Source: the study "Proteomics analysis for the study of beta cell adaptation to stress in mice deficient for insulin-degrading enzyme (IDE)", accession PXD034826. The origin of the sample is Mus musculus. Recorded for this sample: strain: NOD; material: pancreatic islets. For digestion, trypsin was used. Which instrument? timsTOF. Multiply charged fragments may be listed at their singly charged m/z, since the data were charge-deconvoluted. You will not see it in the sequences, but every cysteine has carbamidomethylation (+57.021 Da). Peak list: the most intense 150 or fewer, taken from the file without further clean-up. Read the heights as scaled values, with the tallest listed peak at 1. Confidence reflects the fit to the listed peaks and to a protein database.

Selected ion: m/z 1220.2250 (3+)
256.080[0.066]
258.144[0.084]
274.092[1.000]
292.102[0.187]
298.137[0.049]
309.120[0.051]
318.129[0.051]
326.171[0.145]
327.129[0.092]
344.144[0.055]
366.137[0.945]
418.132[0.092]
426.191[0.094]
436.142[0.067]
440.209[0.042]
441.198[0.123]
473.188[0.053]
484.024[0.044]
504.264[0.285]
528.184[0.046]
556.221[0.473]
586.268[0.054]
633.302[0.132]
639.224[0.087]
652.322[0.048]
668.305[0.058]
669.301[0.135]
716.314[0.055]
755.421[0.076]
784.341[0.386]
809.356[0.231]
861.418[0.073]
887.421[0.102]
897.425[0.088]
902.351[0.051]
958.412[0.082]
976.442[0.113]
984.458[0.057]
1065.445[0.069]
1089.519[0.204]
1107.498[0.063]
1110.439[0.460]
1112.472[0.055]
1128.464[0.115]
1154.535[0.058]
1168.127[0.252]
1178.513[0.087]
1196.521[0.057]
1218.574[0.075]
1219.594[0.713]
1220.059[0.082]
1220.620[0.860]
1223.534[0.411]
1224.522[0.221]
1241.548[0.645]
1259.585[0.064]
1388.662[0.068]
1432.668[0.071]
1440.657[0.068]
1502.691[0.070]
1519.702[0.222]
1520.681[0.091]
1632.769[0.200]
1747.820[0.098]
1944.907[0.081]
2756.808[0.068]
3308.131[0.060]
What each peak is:
504.264 y4
633.302 y5 +E
861.418 y7 +DL
976.442 y8 +D
1089.519 y9 +L
1218.574 y10 +E
1432.668 y12 +DV
1519.702 y13 +S
1632.769 y14 +L
1747.820 y15 +D
1128.464 b9
1241.548 b10 +L
1502.691 y13-NH3
809.356 b6-H2O
1110.439 b9-H2O
556.221 b9-NH3++
1223.534 b10-H2O
1224.522 b10-NH3
258.144 int(EK)
326.171 int(PVE)
344.144 int(VED)
441.198 int(PVED)
473.188 int(EDDI)
Proposed sequence: EPWDGK[+114.0429]DGELPVEDDIDLSDVELDDLEKDEL picked at isotope +2
How sure: 90%
Alternatives: none
Chemical formula: C156H238N36O65 | From protein: Protein disulfide-isomerase A6 (Pdia6, Q922R8) | Residues: 410-440 | Organism: Mus musculus | Neutral mass: 3657.653 Da (M+2 peak) | Stretches of unproven order: E1-E9, P11-I16, D20-V21, D25-L26, K28-L31